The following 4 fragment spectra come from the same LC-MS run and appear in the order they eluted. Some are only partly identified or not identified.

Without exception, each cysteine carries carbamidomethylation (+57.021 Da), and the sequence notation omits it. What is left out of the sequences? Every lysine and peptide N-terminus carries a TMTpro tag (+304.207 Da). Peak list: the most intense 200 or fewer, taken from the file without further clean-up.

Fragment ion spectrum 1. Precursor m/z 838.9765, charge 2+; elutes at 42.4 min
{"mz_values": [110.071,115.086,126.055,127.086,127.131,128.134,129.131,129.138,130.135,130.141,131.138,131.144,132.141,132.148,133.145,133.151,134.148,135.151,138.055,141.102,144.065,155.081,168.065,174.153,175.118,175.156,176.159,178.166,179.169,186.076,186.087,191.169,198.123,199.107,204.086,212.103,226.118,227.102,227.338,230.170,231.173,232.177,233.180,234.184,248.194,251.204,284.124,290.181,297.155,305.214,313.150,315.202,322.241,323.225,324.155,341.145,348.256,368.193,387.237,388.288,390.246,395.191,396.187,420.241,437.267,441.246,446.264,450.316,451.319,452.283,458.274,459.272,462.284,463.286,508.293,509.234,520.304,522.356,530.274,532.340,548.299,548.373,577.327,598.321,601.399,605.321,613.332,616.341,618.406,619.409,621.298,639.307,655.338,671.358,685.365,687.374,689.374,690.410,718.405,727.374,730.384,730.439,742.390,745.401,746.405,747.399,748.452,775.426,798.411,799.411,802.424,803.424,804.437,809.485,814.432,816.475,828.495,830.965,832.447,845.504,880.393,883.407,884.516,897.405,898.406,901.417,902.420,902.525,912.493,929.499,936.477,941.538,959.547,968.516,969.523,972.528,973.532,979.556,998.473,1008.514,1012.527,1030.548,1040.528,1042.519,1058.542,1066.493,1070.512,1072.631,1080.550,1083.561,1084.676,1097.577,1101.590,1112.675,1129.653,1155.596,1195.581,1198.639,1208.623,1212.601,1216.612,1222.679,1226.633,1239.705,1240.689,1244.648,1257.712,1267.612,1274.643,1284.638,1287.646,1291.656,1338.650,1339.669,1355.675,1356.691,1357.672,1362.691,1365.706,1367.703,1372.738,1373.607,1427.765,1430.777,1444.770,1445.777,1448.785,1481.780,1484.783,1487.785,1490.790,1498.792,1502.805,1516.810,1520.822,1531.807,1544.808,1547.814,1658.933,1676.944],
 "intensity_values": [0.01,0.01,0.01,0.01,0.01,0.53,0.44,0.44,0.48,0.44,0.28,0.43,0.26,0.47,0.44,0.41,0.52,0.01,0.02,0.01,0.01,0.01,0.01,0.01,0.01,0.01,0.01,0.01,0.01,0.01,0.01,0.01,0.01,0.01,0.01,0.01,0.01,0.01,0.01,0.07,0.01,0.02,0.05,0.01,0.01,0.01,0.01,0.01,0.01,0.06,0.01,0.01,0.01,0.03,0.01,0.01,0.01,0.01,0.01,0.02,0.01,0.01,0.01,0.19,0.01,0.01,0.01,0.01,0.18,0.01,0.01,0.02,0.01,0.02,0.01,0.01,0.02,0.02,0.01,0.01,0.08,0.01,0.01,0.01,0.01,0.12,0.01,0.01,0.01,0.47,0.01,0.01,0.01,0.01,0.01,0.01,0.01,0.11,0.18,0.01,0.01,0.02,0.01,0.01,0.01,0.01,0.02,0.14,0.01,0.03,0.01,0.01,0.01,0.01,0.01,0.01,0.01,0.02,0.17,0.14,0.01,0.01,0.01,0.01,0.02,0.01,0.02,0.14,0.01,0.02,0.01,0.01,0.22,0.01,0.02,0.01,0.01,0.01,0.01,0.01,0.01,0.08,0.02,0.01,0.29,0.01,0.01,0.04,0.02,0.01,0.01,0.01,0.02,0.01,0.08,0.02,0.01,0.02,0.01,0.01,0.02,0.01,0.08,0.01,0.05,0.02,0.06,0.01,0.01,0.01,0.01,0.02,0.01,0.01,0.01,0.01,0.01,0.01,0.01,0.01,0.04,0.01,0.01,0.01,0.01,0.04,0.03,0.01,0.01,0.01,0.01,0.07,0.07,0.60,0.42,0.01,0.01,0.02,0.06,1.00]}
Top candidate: N[+0.9840]QGLGGPEPAK 99%
Mods: deamidation on N1 | Residues whose order the peaks leave open: none
Assignments: 451.32 -> y1; 522.36 -> y2; 619.41 -> y3; 748.45 -> y4; 845.50 -> y5; 902.53 -> y6; 959.55 -> y7; 1072.63 -> y8; 1129.65 -> y9; 1257.71 -> y10; 420.24 -> b1; 548.30 -> b2; 605.32 -> b3; 718.41 -> b4; 775.43 -> b5; 832.45 -> b6; 929.50 -> b7; 1058.54 -> b8; 1155.60 -> b9; 1226.63 -> b10; 601.40 -> y3-H2O; 730.44 -> y4-H2O; 884.52 -> y6-H2O; 941.54 -> y7-H2O; 1239.71 -> y10-H2O; 1240.69 -> y10-NH3; 814.43 -> b6-H2O; 1040.53 -> b8-H2O; 1208.62 -> b10-H2O; 520.30 -> a2; 577.33 -> a3; 690.41 -> a4; 1030.55 -> a8; 1198.64 -> a10; 1676.94 -> parent; 127.09 -> int(GP-CO); 155.08 -> int(GP); 186.09 -> int(QG); 199.11 -> int(PE-CO); 212.10 -> int(GGP); 227.10 -> int(PE); 284.12 -> int(GPE); 324.16 -> int(PEP); 341.15 -> int(GGPE); 395.19 -> int(PEPA); 305.21 -> whole tag; 127.13 -> reporter; 128.13 -> reporter; 129.13 -> reporter; 129.14 -> reporter; 130.14 -> reporter; 130.14 -> reporter; 131.14 -> reporter; 131.14 -> reporter; 132.14 -> reporter; 132.15 -> reporter; 133.15 -> reporter; 133.15 -> reporter; 134.15 -> reporter; 135.15 -> reporter

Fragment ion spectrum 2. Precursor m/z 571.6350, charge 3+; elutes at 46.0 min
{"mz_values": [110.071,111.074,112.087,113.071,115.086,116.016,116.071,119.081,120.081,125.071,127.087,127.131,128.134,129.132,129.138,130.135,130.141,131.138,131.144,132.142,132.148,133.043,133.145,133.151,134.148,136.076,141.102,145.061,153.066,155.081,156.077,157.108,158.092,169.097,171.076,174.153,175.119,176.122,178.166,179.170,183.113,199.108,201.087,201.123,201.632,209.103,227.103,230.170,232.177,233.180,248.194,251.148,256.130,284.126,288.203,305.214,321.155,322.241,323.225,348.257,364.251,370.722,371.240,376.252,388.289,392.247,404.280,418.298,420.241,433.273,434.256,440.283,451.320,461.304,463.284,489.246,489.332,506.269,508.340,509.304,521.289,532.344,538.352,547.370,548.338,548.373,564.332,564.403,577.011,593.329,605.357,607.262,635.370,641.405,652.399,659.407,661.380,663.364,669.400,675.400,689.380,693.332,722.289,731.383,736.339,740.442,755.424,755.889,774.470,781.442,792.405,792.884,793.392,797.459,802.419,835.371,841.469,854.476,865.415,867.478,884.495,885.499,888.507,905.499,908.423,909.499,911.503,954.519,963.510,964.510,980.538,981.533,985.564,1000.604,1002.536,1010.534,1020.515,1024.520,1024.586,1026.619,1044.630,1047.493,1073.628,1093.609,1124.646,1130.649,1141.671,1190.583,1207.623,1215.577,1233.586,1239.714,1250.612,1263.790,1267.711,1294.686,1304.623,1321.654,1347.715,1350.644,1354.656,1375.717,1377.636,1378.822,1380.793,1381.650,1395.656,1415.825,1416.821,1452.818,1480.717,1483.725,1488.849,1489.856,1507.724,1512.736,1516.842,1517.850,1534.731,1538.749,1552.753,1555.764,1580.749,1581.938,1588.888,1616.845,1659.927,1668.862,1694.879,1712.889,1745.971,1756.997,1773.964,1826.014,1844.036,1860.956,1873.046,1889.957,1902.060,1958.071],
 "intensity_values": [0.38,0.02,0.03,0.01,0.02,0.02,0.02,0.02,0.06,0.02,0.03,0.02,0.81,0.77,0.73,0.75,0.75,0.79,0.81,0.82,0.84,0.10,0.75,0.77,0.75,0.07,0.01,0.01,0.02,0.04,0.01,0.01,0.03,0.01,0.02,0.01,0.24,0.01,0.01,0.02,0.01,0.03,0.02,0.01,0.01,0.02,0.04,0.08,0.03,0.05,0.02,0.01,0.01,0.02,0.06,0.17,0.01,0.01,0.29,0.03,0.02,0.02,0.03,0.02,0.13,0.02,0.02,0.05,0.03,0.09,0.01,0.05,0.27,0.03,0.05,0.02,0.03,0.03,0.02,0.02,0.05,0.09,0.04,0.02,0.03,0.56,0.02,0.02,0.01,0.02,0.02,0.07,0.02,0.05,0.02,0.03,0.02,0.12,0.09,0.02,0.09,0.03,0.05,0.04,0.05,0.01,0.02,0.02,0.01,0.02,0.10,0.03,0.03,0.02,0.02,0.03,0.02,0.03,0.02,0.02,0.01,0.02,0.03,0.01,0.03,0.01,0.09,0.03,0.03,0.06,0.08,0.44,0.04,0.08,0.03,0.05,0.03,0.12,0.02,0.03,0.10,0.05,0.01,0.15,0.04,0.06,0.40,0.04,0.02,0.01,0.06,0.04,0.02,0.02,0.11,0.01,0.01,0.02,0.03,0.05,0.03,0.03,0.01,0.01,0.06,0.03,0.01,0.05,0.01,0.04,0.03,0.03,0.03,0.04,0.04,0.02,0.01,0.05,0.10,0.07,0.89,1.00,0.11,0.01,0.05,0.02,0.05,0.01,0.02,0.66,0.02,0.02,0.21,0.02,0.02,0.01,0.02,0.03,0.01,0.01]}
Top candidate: no reliable match

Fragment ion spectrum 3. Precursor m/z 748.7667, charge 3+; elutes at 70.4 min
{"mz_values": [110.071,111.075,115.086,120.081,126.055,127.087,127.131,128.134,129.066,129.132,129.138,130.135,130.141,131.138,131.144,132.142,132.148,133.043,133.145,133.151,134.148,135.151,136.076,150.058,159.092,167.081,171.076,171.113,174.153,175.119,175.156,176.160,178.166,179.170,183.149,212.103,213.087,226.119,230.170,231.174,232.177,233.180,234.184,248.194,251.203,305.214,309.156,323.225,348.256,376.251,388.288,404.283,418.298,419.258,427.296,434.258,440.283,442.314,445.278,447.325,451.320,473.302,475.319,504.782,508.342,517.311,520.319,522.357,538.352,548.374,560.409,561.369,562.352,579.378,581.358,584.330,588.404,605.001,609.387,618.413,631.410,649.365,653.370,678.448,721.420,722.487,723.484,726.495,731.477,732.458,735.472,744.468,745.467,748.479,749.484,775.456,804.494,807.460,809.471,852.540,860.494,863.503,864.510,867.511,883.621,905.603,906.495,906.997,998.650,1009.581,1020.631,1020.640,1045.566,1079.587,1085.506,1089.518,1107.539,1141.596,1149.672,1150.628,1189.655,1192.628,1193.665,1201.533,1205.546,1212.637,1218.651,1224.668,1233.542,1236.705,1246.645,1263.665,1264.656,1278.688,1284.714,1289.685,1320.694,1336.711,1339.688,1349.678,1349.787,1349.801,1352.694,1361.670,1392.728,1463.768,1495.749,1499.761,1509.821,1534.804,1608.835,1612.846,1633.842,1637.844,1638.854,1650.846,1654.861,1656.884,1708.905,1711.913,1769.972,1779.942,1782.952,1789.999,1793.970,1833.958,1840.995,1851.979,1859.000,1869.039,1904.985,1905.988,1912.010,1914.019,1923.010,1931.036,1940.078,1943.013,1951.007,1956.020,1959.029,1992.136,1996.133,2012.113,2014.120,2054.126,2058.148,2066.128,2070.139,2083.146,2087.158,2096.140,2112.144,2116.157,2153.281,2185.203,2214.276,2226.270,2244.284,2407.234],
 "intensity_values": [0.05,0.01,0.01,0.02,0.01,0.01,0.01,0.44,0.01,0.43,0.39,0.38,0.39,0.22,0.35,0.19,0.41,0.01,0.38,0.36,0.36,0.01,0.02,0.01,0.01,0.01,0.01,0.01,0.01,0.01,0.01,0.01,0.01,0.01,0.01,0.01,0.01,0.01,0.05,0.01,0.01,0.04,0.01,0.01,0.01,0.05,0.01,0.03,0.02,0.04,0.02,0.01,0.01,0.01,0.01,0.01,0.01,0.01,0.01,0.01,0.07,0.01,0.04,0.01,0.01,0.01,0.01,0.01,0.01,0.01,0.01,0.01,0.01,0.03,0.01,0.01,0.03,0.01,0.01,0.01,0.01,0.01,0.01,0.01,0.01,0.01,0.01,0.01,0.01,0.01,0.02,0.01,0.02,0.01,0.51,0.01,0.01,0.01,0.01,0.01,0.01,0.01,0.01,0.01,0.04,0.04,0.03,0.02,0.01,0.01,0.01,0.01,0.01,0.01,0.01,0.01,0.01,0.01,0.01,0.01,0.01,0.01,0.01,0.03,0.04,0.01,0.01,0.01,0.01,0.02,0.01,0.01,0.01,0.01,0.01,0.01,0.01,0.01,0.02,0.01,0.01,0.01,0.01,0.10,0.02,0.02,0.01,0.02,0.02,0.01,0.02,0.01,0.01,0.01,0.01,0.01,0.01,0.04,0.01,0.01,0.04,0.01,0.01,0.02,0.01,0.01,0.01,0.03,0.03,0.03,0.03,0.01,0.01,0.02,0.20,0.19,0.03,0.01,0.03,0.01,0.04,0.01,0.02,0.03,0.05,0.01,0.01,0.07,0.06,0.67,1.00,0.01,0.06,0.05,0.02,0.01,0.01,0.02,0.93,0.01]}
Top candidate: AVLFCLSEDKK, carrying a sodium ion in place of a proton (+21.982 Da) at an undetermined site 40%; else something unlisted 60%
Assignments: 451.32 -> y1; 883.62 -> y2; 442.31 -> y2(2+); 998.65 -> y3; 1149.67 -> y4; 1236.71 -> y5; 1349.79 -> y6; 1509.82 -> y7; 1656.88 -> y8; 1769.97 -> y9; 1869.04 -> y10; 376.25 -> b1; 475.32 -> b2; 588.40 -> b3; 735.47 -> b4; 1246.65 -> b8; 1361.67 -> b9; 1793.97 -> b10; 348.26 -> a1; 447.33 -> a2; 560.41 -> a3; 1218.65 -> a8; 2244.28 -> parent; 120.08 -> immonium F; 133.04 -> immonium C(cam); 305.21 -> whole tag; 127.13 -> reporter; 128.13 -> reporter; 129.13 -> reporter; 129.14 -> reporter; 130.14 -> reporter; 130.14 -> reporter; 131.14 -> reporter; 131.14 -> reporter; 132.14 -> reporter; 132.15 -> reporter; 133.15 -> reporter; 133.15 -> reporter; 134.15 -> reporter; 135.15 -> reporter

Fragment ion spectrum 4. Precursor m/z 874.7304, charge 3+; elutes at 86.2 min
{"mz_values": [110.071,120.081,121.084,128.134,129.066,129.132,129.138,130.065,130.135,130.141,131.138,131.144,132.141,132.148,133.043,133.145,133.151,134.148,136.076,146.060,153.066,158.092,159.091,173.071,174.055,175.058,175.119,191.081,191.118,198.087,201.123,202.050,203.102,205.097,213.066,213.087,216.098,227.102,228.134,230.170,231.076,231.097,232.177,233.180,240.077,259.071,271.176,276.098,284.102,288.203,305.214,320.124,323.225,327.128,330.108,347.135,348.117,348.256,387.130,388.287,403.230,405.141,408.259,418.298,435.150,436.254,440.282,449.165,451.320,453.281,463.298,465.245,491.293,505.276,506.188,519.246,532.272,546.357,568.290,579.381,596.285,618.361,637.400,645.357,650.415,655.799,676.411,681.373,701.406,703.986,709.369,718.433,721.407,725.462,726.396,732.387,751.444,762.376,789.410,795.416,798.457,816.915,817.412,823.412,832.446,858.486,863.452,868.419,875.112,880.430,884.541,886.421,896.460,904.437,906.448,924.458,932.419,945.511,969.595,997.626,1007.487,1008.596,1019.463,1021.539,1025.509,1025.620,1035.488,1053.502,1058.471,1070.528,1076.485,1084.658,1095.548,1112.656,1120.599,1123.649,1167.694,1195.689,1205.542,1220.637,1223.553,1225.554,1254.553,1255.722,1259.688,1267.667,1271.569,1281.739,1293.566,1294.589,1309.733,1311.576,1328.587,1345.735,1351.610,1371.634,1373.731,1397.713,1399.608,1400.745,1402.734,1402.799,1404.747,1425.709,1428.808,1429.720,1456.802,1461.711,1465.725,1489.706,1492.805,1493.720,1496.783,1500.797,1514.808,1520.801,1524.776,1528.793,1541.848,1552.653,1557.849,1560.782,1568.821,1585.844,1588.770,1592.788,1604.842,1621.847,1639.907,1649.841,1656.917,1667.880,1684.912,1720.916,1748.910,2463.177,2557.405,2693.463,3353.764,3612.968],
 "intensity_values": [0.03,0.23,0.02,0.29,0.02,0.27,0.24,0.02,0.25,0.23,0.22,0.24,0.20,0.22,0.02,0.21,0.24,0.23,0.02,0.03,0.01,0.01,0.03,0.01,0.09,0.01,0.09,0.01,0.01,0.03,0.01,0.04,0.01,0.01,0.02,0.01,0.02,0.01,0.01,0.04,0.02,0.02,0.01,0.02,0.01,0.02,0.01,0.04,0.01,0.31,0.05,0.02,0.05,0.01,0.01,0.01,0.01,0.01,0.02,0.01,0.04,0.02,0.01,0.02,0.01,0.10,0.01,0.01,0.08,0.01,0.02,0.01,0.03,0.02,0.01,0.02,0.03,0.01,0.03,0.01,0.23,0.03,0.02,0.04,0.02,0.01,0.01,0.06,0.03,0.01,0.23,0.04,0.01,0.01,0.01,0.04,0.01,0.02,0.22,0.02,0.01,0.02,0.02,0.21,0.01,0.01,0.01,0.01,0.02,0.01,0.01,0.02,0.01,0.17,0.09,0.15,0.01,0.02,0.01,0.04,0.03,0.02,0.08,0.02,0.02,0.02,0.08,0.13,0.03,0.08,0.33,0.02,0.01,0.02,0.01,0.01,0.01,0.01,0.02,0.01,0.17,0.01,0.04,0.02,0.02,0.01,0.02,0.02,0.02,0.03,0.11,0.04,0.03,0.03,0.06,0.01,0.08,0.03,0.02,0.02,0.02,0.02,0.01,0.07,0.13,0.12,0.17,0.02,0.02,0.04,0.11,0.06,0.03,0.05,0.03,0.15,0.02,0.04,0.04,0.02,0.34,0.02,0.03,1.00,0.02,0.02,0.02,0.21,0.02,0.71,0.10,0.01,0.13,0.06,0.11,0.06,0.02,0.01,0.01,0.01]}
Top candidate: M[+15.9949]CINTEW[+15.9949]GAFGDDGSLEDIR 70%; else something unlisted 30%
Assignments: 175.12 -> y1; 288.20 -> y2; 403.23 -> y3; 532.27 -> y4; 645.36 -> y5; 732.39 -> y6; 789.41 -> y7; 904.44 -> y8; 1019.46 -> y9; 1076.49 -> y10; 1223.55 -> y11; 1294.59 -> y12; 1351.61 -> y13; 1271.57 -> b7; 1328.59 -> b8; 158.09 -> y1-NH3; 271.18 -> y2-NH3; 886.42 -> y8-H2O; 1058.47 -> y10-H2O; 1205.54 -> y11-H2O; 1254.55 -> b7-NH3; 1311.58 -> b8-NH3; 320.12 -> int(FGD); 435.15 -> int(FGDD); 120.08 -> immonium F; 133.04 -> immonium C(cam); 159.09 -> immonium W; 305.21 -> whole tag; 128.13 -> reporter; 129.13 -> reporter; 129.14 -> reporter; 130.14 -> reporter; 130.14 -> reporter; 131.14 -> reporter; 131.14 -> reporter; 132.14 -> reporter; 132.15 -> reporter; 133.15 -> reporter; 133.15 -> reporter; 134.15 -> reporter; 121.08 -> immonium F M+1

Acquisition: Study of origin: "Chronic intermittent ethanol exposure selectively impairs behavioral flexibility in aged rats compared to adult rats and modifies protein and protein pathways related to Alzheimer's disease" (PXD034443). The biological source of the sample is Rattus norvegicus. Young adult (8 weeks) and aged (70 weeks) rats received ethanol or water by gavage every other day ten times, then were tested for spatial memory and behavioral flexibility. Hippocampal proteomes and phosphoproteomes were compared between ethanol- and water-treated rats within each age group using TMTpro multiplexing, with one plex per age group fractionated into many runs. Experimental condition: material: hippocampus; time: aged (70 weeks old at start); tmt mix: ethanol gavage and water gavage rats; fraction: 19. For digestion, trypsin was used. What were the spectra measured on? Q Exactive HF.